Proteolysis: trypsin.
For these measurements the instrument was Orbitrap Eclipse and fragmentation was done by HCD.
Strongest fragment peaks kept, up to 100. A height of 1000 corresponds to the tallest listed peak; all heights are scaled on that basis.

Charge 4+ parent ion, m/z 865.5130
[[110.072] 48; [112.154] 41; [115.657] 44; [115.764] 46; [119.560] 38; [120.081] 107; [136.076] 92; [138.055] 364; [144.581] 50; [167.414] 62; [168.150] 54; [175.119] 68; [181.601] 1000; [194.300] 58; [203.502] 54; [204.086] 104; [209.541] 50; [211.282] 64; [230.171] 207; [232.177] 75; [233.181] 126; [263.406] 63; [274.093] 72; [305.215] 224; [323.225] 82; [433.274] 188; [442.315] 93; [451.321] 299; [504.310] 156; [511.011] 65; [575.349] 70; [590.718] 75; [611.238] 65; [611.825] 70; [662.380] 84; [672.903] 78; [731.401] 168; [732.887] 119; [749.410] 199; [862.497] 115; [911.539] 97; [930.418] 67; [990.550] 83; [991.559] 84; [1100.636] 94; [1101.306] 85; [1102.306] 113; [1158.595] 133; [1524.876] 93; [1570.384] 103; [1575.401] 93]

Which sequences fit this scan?
1. (+304.21)-QAASSLQQASLK(+304.21)LFEMAYK(+304.21)K(+304.21) | 0.99

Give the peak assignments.
Imm-F (120.081), Imm-Y (136.076), intact tag (305.215), b1+ (433.274), y2++ (442.315), y1+ (451.321), b2+ (504.310), b3+ (575.349), b4+ (662.380), b5-H2O+ (731.401), b5+ (749.410), b6+ (862.497), b12++ (911.539), b7+ (990.550), b7+ M+1 (991.559), y7+ (1524.876)

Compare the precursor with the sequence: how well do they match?
From the calculated m/z, 865.5101, an error of +3.3 ppm follows.

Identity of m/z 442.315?
The ion y2++ accounts for m/z 442.315: the last 2 residues (KK), charge 2+.